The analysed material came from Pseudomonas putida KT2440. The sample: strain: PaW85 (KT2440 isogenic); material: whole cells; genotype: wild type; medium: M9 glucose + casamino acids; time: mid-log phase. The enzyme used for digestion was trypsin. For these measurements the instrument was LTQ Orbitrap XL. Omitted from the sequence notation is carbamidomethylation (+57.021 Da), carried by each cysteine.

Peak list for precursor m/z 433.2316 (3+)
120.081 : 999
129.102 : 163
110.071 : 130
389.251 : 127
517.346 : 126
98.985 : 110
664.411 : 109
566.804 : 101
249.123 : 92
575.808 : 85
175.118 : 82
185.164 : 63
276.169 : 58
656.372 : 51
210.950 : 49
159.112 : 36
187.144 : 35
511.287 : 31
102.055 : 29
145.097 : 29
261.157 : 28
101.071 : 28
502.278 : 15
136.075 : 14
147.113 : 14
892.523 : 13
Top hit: FEEDLFKITR
Match confidence: 0.99
Next best: none close
Mods: none
Monoisotopic mass: 1296.6714 Da
Precursor error: +1.2 ppm
Share of listed intensity explained: 72%
Backbone bonds with an ion: 8 of 9
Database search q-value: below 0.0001
Species: Pseudomonas putida
Measured neutral mass: 1296.673 Da
Stretches of unproven order: D4-L5
Explained peaks:
E immonium: 102.055
F immonium: 120.081
y1: 175.118
a2: 249.123
internal LF: 261.157
y2: 276.169
y3: 389.251
y8-H2O^2: 502.278
y8^2: 511.287
y4: 517.346
y9-H2O^2: 566.804
y9^2: 575.808
y5: 664.411
y7: 892.523